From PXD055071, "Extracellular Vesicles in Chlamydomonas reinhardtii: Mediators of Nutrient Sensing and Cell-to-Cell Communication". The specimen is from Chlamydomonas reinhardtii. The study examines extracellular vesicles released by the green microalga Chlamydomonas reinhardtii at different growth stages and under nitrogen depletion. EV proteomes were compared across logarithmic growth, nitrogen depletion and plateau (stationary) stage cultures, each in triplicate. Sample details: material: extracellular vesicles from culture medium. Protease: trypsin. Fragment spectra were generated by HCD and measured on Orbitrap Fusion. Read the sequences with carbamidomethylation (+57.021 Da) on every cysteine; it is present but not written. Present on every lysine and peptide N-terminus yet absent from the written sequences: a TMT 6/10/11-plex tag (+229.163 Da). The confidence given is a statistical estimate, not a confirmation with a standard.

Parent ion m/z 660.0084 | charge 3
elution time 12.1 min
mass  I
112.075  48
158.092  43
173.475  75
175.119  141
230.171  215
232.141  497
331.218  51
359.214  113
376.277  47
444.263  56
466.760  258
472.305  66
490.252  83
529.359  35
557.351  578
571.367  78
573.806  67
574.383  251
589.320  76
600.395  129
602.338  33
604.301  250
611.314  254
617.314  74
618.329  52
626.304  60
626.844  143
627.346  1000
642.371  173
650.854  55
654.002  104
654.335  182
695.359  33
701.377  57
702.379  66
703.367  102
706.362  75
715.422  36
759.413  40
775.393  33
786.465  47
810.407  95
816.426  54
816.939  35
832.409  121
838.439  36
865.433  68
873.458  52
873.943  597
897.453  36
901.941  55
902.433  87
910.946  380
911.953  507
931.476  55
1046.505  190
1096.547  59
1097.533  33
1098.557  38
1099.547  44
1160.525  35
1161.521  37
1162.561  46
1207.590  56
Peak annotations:
175.12	y1 +R
232.14	y2 +G
466.76	y6²⁺
573.81	y8²⁺ +VD
695.36	y10²⁺ +NE
810.41	y12²⁺ +MV
359.21	b1 +E
490.25	b2 +M
589.32	b3 +V
703.37	b4 +N
832.41	b5 +E
931.48	b6 +V
1046.51	b7 +D
702.38	b8²⁺ +K
759.41	b9²⁺ +N
816.43	b10²⁺ +N
873.94	b11²⁺ +D
158.09	y1-NH3
865.43	b11-NH3²⁺
331.22	a1
654.00	p-H2O³⁺
654.34	p-NH3³⁺
701.38	int(DKNN)
230.17	cleaved tag
First choice: EMVNEVDKNNDGR
ID confidence: near certain
Modified residues: only the fixed ones
Molecular formula: C75[13C]8H138N22[15N]2O29S
Calculated monoisotopic mass: 1976.9991 Da
Mass error: +2.1 ppm
Matched intensity: 39%
Bond coverage: 12 of 12
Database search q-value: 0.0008
Protein match: Calcium-dependent protein kinase (CHLRE_13g571700v5, A8HSJ3)
Protein positions: 480-492
Organism: Chlamydomonas reinhardtii
Residues whose order the peaks leave open: none